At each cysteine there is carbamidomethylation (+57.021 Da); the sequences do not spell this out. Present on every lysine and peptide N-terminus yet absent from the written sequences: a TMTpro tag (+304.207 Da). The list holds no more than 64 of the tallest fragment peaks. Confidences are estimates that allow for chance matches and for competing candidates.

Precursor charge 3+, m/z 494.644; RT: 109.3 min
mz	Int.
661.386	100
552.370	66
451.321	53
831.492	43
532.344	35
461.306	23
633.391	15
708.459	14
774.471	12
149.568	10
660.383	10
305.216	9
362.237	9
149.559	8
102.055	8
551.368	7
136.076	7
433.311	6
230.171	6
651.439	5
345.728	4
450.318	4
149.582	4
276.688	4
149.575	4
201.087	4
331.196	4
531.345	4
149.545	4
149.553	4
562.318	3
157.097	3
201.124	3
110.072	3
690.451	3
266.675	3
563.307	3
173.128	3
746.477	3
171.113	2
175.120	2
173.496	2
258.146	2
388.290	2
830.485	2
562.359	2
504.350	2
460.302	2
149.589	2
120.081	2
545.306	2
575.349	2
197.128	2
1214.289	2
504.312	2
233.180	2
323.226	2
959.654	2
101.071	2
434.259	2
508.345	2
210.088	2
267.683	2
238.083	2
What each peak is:
102.06: immonium E
157.10: internal GV
171.11: internal VA
173.13: internal VT-CO
201.09: internal AE
201.12: internal VT
258.15: internal GVT
267.68: y2-H2O^2
276.69: y2^2
305.22: whole tag
345.73: y4-H2O^2
362.24: b1
433.31: a2
451.32: y1
461.31: b2
504.35: a3
532.34: b3
552.37: y2
633.39: a4
651.44: y3
661.39: b4
690.45: y4-H2O
708.46: y4
746.48: a5
774.47: b5
831.49: b6
Rank 1: GVAELGVTK
ID confidence: 0.99
Bonds covered: 8 of 8 | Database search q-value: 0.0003 | From protein: Protein FAM32A (Fam32a, Q9CR80) | Measured neutral mass: 1480.910 Da | Residues the ladder does not order: none

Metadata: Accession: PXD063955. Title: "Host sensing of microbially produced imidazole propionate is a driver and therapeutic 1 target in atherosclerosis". organism=Mus musculus. enzyme=trypsin. The measurements used Orbitrap Fusion as the mass spectrometer and HCD for fragmentation.